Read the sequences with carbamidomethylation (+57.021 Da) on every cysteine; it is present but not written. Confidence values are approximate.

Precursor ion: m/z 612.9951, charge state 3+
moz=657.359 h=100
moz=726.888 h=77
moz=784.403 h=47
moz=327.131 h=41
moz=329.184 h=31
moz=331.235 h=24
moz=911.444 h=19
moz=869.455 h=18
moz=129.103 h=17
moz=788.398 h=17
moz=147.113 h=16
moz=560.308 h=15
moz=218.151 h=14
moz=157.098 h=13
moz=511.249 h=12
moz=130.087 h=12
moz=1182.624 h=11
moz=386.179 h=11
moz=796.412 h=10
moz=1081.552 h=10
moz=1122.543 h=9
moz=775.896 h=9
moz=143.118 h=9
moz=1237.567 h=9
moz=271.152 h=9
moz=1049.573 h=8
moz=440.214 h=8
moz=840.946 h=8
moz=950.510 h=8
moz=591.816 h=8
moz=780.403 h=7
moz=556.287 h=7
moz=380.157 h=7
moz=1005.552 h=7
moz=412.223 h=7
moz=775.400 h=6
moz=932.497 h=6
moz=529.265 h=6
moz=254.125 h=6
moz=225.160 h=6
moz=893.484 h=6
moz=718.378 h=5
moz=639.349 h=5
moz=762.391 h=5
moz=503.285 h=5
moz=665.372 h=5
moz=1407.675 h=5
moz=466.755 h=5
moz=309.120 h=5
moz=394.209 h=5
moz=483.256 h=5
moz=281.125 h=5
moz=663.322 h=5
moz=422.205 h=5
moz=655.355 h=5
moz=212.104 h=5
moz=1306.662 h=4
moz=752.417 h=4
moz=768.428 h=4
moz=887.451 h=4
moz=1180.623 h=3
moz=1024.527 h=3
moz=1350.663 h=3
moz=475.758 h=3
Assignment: VGIN(+0.98)NRPPTVMPGGDLAK (95%)
Formula: C79H133N23O25S
Precursor mass error: +3.9 ppm
Bond coverage: 13 of 17
Observed mass: 1835.963 Da
Fragment assignments: 147.113 (y(1)), 218.151 (y(2)), 331.235 (y(3)), 503.285 (y(5)), 560.308 (y(6)), 657.359 (y(7)), 329.184 (y(7)^2), 788.398 (y(8)), 1182.624 (y(12)), 591.816 (y(12)^2), 726.888 (y(14)^2), 784.403 (y(15)^2), 840.946 (y(16)^2), 869.455 (y(17)^2), 157.098 (b(2)), 655.355 (b(6)), 950.510 (b(9)), 475.758 (b(9)^2), 1049.573 (b(10)), 1180.623 (b(11)), 130.087 (y(1)-NH3), 718.378 (y(14)-NH3^2), 775.400 (y(15)-H2O^2), 932.497 (b(9)-H2O), 466.755 (b(9)-H2O^2), 129.103 (a(2)), 212.104 (internal-PGG), 271.152 (internal-NR), 327.131 (internal-PGGD), 386.179 (internal-N(+0.98)NR), 440.214 (internal-PGGDL), 775.896 (y(15)-H2O^2 isotope)

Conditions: The material is from Homo sapiens. Peptides were produced with trypsin as the protease. Fragmentation = HCD.